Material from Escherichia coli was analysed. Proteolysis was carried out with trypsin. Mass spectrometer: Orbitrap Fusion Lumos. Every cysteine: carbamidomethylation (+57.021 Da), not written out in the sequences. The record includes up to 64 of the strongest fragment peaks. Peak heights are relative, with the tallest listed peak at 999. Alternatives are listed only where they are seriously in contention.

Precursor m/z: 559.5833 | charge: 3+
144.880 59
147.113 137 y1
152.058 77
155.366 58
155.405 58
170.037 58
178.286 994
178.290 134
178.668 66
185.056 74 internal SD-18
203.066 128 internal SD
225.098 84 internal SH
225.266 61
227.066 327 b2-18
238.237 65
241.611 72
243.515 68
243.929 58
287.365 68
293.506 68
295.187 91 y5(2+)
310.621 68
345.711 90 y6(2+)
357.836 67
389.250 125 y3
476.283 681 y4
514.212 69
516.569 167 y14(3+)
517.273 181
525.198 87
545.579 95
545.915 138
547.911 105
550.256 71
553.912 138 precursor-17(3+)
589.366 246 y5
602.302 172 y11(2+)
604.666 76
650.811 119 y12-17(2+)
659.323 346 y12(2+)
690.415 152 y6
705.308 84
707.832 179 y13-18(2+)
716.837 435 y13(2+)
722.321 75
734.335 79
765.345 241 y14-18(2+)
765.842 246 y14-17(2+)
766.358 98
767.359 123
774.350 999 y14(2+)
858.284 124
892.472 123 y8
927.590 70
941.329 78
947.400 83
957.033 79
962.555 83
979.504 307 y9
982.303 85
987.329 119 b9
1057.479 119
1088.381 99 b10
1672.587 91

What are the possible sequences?
(ac)-SDDNSHSSDTISNKK, 99%